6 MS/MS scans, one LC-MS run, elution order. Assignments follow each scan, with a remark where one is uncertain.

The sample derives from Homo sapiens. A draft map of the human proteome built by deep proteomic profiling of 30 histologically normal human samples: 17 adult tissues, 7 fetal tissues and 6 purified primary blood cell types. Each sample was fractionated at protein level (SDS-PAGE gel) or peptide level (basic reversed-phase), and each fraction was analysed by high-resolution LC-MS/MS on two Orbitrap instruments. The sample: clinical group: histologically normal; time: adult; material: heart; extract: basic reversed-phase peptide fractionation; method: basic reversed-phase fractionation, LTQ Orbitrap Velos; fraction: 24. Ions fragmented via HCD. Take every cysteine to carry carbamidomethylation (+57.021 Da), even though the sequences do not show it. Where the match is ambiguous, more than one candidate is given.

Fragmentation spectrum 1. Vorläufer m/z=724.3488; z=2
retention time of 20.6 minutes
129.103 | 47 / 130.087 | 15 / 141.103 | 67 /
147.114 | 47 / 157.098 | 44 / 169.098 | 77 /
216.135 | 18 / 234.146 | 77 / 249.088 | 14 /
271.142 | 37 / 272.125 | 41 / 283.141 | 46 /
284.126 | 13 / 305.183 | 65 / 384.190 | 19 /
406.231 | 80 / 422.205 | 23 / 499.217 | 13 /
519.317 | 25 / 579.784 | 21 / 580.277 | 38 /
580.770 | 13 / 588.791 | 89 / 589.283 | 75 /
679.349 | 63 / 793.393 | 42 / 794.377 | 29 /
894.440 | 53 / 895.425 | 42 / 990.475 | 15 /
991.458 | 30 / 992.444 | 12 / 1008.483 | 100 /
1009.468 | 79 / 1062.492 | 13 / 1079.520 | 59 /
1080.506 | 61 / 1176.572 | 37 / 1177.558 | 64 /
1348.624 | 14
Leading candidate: VGN(deam)PANTNCLTASK
Confidence: leaning
Not ruled out: VGNPANTN(deam)CLTASK [doubtful]; VGNPAN(deam)TNCLTASK [doubtful]
Source protein: Malate dehydrogenase, cytoplasmic (MDH1, P40925)
Residues: 129-142
Annotated peaks for the leading candidate: 129.103 [a_2]; 130.087 [y_1-NH3]; 141.103 [internal PA-CO]; 147.114 [y_1]; 157.098 [b_2]; 169.098 [internal PA]; 216.135 [y_2-H2O]; 234.146 [y_2]; 272.125 [b_3]; 283.141 [internal PAN]; 284.126 [internal N(deam)PA]; 305.183 [y_3]; 384.190 [internal PANT]; 406.231 [y_4]; 422.205 [b_5-H2O]; 519.317 [y_5]; 579.784 [y_11-H2O^2+]; 580.277 [y_11-NH3^2+]; 588.791 [y_11^2+]; 679.349 [y_6]; 793.393 [y_7]; 894.440 [y_8]; 990.475 [y_9-H2O]; 991.458 [y_9-NH3]; 1008.483 [y_9]; 1062.492 [y_10-NH3]; 1079.520 [y_10]; 1176.572 [y_11]; 1348.624 [y_13]

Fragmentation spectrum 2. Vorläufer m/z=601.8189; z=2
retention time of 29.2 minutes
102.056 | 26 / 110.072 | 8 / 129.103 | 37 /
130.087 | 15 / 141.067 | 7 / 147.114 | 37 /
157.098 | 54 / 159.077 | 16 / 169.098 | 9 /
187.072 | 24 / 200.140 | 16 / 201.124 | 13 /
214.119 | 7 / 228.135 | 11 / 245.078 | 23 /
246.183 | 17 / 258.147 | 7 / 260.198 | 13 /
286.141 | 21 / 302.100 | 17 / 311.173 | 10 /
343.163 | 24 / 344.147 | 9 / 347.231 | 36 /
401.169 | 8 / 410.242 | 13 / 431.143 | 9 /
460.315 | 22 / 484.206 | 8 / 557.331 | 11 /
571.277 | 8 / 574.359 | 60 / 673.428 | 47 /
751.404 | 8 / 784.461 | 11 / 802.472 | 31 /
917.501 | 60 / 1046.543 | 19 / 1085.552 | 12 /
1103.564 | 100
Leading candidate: VGEDQ(deam)VNLTVK
Confidence: confident
Chemical formula: C51H87N13O20
Precursor error: +3.5 ppm
Intensity explained: 91%
Source protein: Myosin-binding protein C, cardiac-type (MYBPC3, Q14896)
Residues: 757-767
Annotated peaks: 102.056 [immonium E]; 129.103 [a_2]; 130.087 [y_1-NH3]; 147.114 [y_1]; 157.098 [b_2]; 159.077 [internal GE-CO]; 187.072 [internal GE]; 200.140 [internal NL-CO]; 201.124 [internal TV]; 214.119 [internal VN]; 228.135 [internal NL]; 245.078 [internal ED]; 246.183 [y_2]; 258.147 [a_3]; 286.141 [b_3]; 302.100 [internal GED]; 343.163 [internal Q(deam)VN]; 344.147 [internal DQ(deam)V]; 347.231 [y_3]; 401.169 [b_4]; 431.143 [internal GEDQ(deam)]; 460.315 [y_4]; 557.331 [y_5-NH3]; 574.359 [y_5]; 673.428 [y_6]; 784.461 [y_7-H2O]; 802.472 [y_7]; 917.501 [y_8]; 1046.543 [y_9]; 1085.552 [y_10-H2O]; 1103.564 [y_10]

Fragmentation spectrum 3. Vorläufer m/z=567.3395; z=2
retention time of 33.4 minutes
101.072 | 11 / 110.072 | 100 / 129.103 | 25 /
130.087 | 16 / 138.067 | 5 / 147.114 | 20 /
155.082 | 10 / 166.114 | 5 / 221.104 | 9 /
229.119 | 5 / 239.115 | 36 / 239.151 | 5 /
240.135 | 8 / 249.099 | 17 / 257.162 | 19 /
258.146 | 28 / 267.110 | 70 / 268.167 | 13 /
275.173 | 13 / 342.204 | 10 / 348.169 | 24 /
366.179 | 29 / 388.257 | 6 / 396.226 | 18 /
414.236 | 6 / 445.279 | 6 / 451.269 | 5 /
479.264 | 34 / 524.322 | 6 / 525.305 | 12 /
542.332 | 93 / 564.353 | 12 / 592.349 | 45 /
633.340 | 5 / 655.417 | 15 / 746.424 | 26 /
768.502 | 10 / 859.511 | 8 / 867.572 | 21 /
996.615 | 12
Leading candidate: HEVLLPGLQK
Confidence: confident
Chemical formula: C52H88N14O14
Precursor error: +3.5 ppm
Intensity explained: 94%
Source protein: Fumarate hydratase, mitochondrial (FH, P07954)
Residues: 204-213
Annotated peaks: 101.072 [immonium Q]; 110.072 [immonium H]; 129.103 [y_1-H2O]; 130.087 [y_1-NH3]; 147.114 [y_1]; 155.082 [internal PG]; 229.119 [internal EV]; 239.115 [a_2]; 249.099 [b_2-H2O]; 257.162 [y_2-H2O]; 258.146 [y_2-NH3]; 267.110 [b_2]; 268.167 [internal LPG]; 275.173 [y_2]; 342.204 [internal EVL]; 348.169 [b_3-H2O]; 366.179 [b_3]; 388.257 [y_3]; 396.226 [internal PGLQ]; 445.279 [y_4]; 451.269 [a_4]; 479.264 [b_4]; 525.305 [y_5-NH3]; 542.332 [y_5]; 564.353 [a_5]; 592.349 [b_5]; 655.417 [y_6]; 746.424 [b_7]; 768.502 [y_7]; 859.511 [b_8]; 867.572 [y_8]; 996.615 [y_9]

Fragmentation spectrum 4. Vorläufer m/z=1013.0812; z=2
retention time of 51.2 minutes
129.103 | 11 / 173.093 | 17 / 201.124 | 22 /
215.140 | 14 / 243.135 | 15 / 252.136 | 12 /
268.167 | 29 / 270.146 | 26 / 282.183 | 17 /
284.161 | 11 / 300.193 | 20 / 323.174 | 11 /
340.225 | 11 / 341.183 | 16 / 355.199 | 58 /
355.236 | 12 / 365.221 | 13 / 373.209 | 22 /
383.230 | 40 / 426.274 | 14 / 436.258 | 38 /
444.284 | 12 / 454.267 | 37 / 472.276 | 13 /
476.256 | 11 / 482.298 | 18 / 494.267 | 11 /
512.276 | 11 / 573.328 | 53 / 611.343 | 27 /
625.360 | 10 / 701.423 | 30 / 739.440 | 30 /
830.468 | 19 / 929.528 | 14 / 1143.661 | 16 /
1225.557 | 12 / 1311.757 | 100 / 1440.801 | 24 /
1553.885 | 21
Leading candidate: ATLSVLEPATIVEKPESIK
Confidence: confident
Chemical formula: C91H157N21O30
Precursor error: +3.6 ppm
Intensity explained: 76%
Source protein: Titin (TTN, Q8WZ42)
Residues: 8505-8523
Annotated peaks: 129.103 [y_1-H2O]; 173.093 [b_2]; 201.124 [internal LS]; 215.140 [internal TL]; 243.135 [internal LE]; 252.136 [internal PAT-H2O]; 268.167 [b_3-H2O]; 270.146 [internal PAT]; 282.183 [internal LSV-H2O]; 300.193 [internal LSV]; 355.199 [b_4-H2O]; 373.209 [b_4]; 383.230 [internal PATI]; 444.284 [a_5]; 454.267 [b_5-H2O]; 472.276 [b_5]; 482.298 [internal PATIV]; 573.328 [y_5]; 611.343 [internal PATIVE]; 701.423 [y_6]; 830.468 [y_7]; 929.528 [y_8]; 1143.661 [y_10]; 1311.757 [y_12]; 1440.801 [y_13]; 1553.885 [y_14]

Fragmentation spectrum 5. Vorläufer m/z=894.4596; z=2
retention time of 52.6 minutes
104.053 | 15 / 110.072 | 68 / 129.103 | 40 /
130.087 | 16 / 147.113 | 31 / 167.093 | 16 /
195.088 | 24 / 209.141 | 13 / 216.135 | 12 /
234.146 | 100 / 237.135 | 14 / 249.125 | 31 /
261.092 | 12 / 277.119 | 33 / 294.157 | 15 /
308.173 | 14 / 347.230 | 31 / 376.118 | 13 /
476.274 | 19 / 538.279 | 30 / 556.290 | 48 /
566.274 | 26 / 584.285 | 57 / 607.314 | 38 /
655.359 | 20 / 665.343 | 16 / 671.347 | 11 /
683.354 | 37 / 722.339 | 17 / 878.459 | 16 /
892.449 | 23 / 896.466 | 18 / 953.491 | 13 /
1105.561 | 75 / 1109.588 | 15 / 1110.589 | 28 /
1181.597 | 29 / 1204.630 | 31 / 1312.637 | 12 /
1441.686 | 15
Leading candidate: EFLGHVGGVGIDMEISK
Confidence: confident
Chemical formula: C79H126N20O25S
Precursor error: +6.9 ppm
Intensity explained: 93%
Source protein: Dihydrolipoyl dehydrogenase, mitochondrial (DLD, P09622)
Residues: 243-259
Annotated peaks: 104.053 [immonium M]; 110.072 [immonium H]; 129.103 [y_1-H2O]; 130.087 [y_1-NH3]; 147.113 [y_1]; 167.093 [internal GH-CO]; 195.088 [internal GH]; 209.141 [internal HV-CO]; 216.135 [y_2-H2O]; 234.146 [y_2]; 237.135 [internal HV]; 249.125 [a_2]; 261.092 [internal ME]; 277.119 [b_2]; 294.157 [internal GHV]; 308.173 [internal LGH]; 347.230 [y_3]; 376.118 [internal DME]; 476.274 [y_4]; 556.290 [a_5]; 566.274 [b_5-H2O]; 584.285 [b_5]; 607.314 [y_5]; 655.359 [a_6]; 665.343 [b_6-H2O]; 671.347 [y_13^2+]; 683.354 [b_6]; 722.339 [y_6]; 878.459 [b_9-H2O]; 892.449 [y_8]; 896.466 [b_9]; 953.491 [b_10]; 1105.561 [y_11]; 1181.597 [b_12]; 1204.630 [y_12]; 1312.637 [b_13]; 1441.686 [b_14]

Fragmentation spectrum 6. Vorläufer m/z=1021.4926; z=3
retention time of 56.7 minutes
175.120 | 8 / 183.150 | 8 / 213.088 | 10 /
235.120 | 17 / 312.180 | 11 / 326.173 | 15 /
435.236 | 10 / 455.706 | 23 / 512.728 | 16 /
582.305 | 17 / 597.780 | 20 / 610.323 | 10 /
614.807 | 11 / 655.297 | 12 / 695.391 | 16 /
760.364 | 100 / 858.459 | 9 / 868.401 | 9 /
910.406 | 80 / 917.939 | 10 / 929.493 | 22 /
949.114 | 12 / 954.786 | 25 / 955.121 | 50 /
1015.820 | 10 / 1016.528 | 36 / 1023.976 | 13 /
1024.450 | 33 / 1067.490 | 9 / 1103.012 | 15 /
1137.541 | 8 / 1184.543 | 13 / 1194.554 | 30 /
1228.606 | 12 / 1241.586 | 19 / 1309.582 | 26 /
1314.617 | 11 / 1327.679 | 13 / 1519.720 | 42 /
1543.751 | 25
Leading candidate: SLPHFLYASPDVSEPIDGLNPNEEEHR
Confidence: confident
Chemical formula: C135H200N36O46
Precursor error: +4.6 ppm
Intensity explained: 95%
Source protein: Platelet glycoprotein 4 (CD36, P16671)
Residues: 342-368
Annotated peaks: 175.120 [y_1]; 213.088 [internal PD]; 235.120 [internal PH]; 312.180 [y_2]; 326.173 [internal PID]; 435.236 [b_4]; 455.706 [y_7^2+]; 512.728 [y_8^2+]; 582.305 [b_5]; 597.780 [y_10^2+]; 610.323 [internal PIDGLN]; 614.807 [b_11^2+]; 655.297 [y_11^2+]; 695.391 [b_6]; 760.364 [y_13^2+]; 858.459 [b_7]; 868.401 [y_15^2+]; 910.406 [y_7]; 917.939 [y_16^2+]; 929.493 [b_8]; 954.786 [y_25^3+]; 955.121 [y_25^3+ M+1]; 1015.820 [prec-NH3^3+]; 1016.528 [b_9]; 1023.976 [y_18^2+]; 1024.450 [y_8]; 1067.490 [y_19^2+]; 1103.012 [y_20^2+]; 1137.541 [y_9]; 1184.543 [y_21^2+]; 1194.554 [y_10]; 1228.606 [b_11]; 1309.582 [y_11]; 1314.617 [y_23^2+]; 1327.679 [b_12]; 1519.720 [y_13]; 1543.751 [b_14]